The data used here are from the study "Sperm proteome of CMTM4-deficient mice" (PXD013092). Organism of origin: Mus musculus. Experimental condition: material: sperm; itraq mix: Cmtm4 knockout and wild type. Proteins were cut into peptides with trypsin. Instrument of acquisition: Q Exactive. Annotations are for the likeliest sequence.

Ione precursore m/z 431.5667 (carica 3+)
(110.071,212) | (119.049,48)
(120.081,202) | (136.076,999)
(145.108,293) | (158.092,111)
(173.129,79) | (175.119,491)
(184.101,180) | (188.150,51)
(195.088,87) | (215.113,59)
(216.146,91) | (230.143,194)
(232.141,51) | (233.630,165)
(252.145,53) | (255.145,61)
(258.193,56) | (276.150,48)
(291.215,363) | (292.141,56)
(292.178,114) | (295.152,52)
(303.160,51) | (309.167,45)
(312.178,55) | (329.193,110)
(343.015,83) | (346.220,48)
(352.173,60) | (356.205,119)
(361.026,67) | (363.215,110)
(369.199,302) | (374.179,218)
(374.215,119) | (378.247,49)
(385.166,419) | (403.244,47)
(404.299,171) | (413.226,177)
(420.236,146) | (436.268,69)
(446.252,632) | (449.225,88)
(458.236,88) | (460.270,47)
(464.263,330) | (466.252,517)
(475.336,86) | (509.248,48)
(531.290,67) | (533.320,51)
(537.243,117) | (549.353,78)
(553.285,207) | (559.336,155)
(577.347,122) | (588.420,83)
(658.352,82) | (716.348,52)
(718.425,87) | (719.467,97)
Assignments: [(175.12, "y1"), (312.18, "y2"), (369.20, "y3"), (466.25, "y4"), (233.63, "y4++"), (553.29, "y5"), (716.35, "y6"), (292.18, "b1"), (363.22, "b2"), (464.26, "b3"), (577.35, "b4"), (158.09, "y1-NH3"), (295.15, "y2-NH3"), (352.17, "y3-NH3"), (449.23, "y4-NH3"), (446.25, "b3-H2O"), (559.34, "b4-H2O"), (436.27, "a3"), (549.35, "a4"), (195.09, "internal GH"), (292.14, "internal PGH"), (110.07, "imm H"), (120.08, "imm F"), (136.08, "imm Y"), (145.11, "whole tag")]
Candidate sequences:
1. [+144.1021]-FATLYSPGHR | secure
Molecular formula: C57[13C]3H89N16[15N]O15
Theoretical neutral mass: 1291.6795 Da
Cleavages seen: 9 of 9
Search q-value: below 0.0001
Organism: Mus musculus